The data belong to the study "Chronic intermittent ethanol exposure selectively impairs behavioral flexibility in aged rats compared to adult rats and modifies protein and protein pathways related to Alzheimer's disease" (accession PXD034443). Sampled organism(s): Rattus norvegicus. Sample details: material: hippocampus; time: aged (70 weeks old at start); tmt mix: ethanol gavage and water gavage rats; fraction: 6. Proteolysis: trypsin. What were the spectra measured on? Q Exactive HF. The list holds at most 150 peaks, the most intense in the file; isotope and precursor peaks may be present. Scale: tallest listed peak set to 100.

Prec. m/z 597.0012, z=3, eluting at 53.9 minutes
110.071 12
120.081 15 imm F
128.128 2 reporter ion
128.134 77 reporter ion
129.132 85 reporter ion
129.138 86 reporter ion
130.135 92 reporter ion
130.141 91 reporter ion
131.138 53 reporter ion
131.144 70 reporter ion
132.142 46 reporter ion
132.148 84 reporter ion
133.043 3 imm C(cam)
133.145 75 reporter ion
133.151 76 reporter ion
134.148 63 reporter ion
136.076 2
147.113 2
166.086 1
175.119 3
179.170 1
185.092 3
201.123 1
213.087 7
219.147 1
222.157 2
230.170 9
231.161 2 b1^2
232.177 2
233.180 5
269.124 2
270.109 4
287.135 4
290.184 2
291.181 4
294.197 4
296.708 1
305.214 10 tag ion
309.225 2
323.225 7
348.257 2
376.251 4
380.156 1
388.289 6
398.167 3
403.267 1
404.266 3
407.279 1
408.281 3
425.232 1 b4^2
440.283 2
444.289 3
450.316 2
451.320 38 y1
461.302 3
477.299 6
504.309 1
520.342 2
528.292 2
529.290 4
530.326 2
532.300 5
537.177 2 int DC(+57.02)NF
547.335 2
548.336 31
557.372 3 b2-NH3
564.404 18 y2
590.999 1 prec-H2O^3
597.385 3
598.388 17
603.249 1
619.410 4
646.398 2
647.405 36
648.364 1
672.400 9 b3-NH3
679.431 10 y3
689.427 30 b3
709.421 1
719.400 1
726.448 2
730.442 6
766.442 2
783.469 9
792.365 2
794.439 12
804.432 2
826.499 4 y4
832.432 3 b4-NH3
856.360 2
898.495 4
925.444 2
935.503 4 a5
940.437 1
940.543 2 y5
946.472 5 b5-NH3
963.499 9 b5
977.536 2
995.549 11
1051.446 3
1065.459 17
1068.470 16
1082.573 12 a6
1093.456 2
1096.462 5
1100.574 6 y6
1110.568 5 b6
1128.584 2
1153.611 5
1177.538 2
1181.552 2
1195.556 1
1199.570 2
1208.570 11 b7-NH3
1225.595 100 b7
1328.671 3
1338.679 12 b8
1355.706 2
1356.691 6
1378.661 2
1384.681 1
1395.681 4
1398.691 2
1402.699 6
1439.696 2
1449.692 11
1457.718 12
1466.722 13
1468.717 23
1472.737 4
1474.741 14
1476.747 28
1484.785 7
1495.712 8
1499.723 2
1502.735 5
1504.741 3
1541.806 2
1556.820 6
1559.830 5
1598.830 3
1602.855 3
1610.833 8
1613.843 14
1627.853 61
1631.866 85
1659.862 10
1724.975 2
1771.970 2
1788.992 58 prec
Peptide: (+304.21)-RLDC(+57.02)NFDIK(+304.21), 99%
Chemical formula: C66[13C]14H131N17[15N]4O22S | Matched intensity: 64% | Bonds covered: 7 of 8 | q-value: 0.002 | Observed mass: 1787.982 Da | Order not shown by the fragments: L2-D3